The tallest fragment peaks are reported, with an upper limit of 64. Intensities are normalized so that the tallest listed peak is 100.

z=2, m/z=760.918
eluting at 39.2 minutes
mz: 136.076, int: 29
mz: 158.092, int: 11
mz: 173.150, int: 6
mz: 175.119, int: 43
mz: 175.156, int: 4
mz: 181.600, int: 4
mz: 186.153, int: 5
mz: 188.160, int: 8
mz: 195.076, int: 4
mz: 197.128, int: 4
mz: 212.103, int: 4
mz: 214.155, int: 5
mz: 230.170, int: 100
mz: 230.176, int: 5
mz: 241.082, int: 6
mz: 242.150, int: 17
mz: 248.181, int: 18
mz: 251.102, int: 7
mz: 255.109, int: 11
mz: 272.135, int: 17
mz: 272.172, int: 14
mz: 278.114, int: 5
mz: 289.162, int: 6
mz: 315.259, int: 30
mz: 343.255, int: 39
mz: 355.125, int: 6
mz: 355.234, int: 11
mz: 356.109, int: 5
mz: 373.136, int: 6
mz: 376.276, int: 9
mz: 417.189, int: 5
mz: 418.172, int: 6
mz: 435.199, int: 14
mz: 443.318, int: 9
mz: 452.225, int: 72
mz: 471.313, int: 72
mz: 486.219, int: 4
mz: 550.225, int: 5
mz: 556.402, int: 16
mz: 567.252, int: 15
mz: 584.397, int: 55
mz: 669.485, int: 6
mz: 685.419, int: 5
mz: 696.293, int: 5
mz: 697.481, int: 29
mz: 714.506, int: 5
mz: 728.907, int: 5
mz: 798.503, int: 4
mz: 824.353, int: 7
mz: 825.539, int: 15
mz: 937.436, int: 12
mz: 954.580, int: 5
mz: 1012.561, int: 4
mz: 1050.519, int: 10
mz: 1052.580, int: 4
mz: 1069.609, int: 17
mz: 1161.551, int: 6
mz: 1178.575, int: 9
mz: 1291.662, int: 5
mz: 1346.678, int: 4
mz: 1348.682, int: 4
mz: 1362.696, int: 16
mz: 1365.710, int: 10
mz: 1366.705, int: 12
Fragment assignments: {"immonium Y": 136.076, "y1-NH3": 158.092, "y1": 175.119, "QL-CO internal": 214.155, "tag ion": 230.170, "QL internal": 242.150, "y2-NH3": 272.135, "YN internal": 278.114, "y2": 289.162, "a1": 315.259, "b1": 343.255, "QED-H2O internal": 355.125, "QLL internal": 355.234, "QED internal": 373.136, "y3-NH3": 435.199, "a2": 443.318, "y3": 452.225, "b2": 471.313, "LQED internal": 486.219, "y4-NH3": 550.225, "a3": 556.402, "y4": 567.252, "b3": 584.397, "a4": 669.485, "y5": 696.293, "b4": 697.481, "y6": 824.353, "b5": 825.539, "y7": 937.436, "b6": 954.580, "y8": 1050.519, "b7-NH3": 1052.580, "b7": 1069.609, "y9-NH3": 1161.551, "y9": 1178.575}
Top hit: [TMT6plex]-LQLLQEDYNR - almost certain, 99%
Modified residues: a TMT 6/10/11-plex tag on the N-terminus; Elemental formula: C64[13C]4H110N17[15N]O21; Calculated mass: 1519.8197 Da; Explained intensity: 78%; Cleavages seen: 9 of 9; Neutral mass: 1519.821 Da

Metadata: The sample originates from Rattus norvegicus. The sample: material: whole brain. Cleaved with trypsin. Acquired on Orbitrap Fusion with HCD.